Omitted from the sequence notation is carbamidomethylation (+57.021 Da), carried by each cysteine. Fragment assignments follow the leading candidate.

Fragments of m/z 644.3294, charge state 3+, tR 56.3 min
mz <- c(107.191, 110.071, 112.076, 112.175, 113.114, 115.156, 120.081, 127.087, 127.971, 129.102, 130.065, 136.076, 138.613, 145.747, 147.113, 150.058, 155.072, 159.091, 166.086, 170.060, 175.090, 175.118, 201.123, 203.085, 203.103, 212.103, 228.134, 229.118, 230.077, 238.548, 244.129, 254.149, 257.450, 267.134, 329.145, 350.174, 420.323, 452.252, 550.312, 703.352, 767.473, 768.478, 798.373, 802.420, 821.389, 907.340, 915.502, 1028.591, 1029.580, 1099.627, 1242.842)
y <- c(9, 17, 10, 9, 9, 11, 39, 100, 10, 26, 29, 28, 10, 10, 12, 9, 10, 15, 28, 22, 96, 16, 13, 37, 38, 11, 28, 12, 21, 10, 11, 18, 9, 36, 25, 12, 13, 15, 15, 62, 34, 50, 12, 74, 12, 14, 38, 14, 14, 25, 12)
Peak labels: 110.071 = H immonium, 120.081 = F immonium, 129.102 = y1-H2O, 147.113 = y1, 175.090 = a2, 203.085 = b2, 244.129 = internal-TAA, 329.145 = internal-NDV, 452.252 = y4, 550.312 = y11²⁺, 703.352 = y7, 802.420 = y8, 915.502 = y9, 1028.591 = y10, 1099.627 = y11
Sequence: AMNDVETAALIVGGHTFGK
Conf.: 90%
Modified residues: none | Chemical formula: C84H135N23O27S | Error: +2.3 ppm | Matched intensity: 42% | Source protein: Catalase-peroxidase (katG, P9WIE5) | Stretches of unproven order: A1-M2, N3-A8, G13-H15, T16-G18

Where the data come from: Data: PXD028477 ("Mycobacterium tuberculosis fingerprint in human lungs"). Species in the dataset: Homo sapiens and Mycobacterium tuberculosis H37Rv. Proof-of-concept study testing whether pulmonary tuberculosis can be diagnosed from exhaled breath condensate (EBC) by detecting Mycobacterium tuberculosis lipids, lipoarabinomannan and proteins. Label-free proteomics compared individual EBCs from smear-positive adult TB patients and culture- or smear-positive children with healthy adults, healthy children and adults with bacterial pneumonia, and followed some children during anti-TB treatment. Sample details: material: exhaled breath condensate; extract: total protein, trypsin digest. The digestion used trypsin. Data were collected on Q Exactive HF-X.